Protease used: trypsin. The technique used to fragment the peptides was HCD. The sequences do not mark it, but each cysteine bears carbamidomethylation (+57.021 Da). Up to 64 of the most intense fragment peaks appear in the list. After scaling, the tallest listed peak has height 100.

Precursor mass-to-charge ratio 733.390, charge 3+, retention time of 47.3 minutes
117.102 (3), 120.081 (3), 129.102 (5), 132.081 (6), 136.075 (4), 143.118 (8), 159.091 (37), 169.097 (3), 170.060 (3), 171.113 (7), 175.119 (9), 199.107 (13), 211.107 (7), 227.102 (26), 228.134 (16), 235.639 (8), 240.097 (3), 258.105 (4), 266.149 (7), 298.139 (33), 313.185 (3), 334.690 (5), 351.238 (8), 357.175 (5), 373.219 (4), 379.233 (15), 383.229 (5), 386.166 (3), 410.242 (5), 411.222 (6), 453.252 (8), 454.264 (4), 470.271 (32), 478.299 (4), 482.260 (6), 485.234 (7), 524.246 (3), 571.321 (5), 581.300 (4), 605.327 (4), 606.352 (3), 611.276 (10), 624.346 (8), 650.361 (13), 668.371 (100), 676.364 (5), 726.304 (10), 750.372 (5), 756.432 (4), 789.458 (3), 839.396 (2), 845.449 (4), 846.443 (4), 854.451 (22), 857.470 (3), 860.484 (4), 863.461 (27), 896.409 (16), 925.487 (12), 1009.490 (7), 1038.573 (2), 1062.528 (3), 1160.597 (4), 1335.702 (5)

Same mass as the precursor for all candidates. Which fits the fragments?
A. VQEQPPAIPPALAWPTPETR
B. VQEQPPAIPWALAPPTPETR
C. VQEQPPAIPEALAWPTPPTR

It's C: VQEQPPAIPEALAWPTPPTR. Count the b and y ions that match: 8 for A, 8 for B and 18 for C.

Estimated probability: 99%
Peak annotations:
159.091 → imm. W
169.097 → PA internal
171.113 → PT-CO internal
175.119 → y1
199.107 → PT internal
211.107 → b2-NH3
227.102 → PE internal
228.134 → b2
235.639 → y4++
266.149 → PPA internal
298.139 → PEA internal
334.690 → y6++
357.175 → b3
373.219 → y3
379.233 → PPAI internal
386.166 → QEQ internal
411.222 → AIPE internal
470.271 → y4
482.260 → PEALA internal
485.234 → b4
571.321 → y5
605.327 → PPAIPE internal
650.361 → y6-H2O
668.371 → y6
750.372 → b7
845.449 → b8-H2O
854.451 → y7
857.470 → y16++
863.461 → b8
925.487 → y8
1038.573 → y9
1160.597 → b11
1335.702 → y12